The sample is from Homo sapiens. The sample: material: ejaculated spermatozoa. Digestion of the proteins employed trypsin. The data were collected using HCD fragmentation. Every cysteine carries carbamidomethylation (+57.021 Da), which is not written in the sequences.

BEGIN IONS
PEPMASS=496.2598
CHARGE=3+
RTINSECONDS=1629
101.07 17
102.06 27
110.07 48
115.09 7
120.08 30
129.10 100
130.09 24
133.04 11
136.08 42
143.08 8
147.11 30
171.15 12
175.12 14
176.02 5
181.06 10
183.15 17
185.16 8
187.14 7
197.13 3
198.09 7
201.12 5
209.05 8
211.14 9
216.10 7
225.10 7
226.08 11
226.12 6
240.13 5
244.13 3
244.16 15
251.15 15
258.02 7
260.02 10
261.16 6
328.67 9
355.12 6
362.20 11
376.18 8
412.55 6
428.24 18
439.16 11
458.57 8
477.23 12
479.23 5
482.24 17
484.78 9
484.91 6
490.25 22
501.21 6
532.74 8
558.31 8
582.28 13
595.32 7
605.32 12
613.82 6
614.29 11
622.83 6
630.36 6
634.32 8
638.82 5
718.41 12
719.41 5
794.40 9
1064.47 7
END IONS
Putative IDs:
1. QNEFLHLKDTNK (confidence 99%)
Modifications: none | Formula: C65H103N19O21 | Calculated monoisotopic mass: 1485.7576 Da | Error: -0.0 ppm | Bond coverage: 10 of 11 | Source protein: Fibrous sheath-interacting protein 2 (FSIP2, Q5CZC0) | Order taken from the database: Q1-N2
Fragment ions: 101.07 [a1]; 102.06 [Imm-E]; 110.07 [Imm-H]; 120.08 [Imm-F]; 129.10 [y1-H2O]; 130.09 [y1-NH3]; 147.11 [y1]; 225.10 [b2-H2O]; 226.08 [b2-NH3]; 244.13 [y2-NH3]; 261.16 [y2]; 355.12 [b3-NH3]; 362.20 [y3]; 376.18 [b6-H2O²⁺]; 428.24 [y7²⁺]; 477.23 [y4]; 484.78 [y8²⁺]; 490.25 [prec-H2O³⁺]; 501.21 [b4-H2O]; 558.31 [y9²⁺]; 605.32 [y5]; 613.82 [y10-H2O²⁺]; 614.29 [b5-H2O]; 622.83 [y10²⁺]; 718.41 [y6]